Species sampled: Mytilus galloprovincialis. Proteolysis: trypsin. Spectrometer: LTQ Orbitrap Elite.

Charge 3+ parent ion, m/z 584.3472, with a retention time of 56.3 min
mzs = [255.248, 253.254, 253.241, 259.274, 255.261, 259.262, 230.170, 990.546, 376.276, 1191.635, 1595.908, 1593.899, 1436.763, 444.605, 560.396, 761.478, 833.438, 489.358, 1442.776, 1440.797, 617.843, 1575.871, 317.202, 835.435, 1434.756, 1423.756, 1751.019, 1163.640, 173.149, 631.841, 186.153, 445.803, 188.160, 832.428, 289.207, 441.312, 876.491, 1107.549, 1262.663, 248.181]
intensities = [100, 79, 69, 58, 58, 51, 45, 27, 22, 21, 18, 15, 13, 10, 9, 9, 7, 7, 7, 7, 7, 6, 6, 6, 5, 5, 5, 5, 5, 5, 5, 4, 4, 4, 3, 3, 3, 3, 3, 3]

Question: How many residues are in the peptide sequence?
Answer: Its length is 10 residues.

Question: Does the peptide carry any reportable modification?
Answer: Yes, the peptide is modified: a TMT 6/10/11-plex tag on the N-terminus, a TMT 6/10/11-plex tag on K3 and a TMT 6/10/11-plex tag on K10.

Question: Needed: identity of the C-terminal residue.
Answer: Lysine, K.

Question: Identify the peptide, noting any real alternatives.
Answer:
1. [TMT6plex]-SSK[TMT6plex]NDSNAIK[TMT6plex], probability 0.99

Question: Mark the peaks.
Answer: 376.276 y1, 489.358 y2, 560.396 y3, 876.491 y6, 317.202 b1, 761.478 b3, 990.546 b5, 1191.635 b7, 1262.663 b8, 631.841 b8 2+, 289.207 a1, 1163.640 a7, 1751.019 precursor, 230.170 intact tag

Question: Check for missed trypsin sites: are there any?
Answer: The number of missed sites is 1: after K3.

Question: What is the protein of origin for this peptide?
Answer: ADP/ATP translocase (MGAL_10B012675, A0A8B6GV47), residues 101 to 110.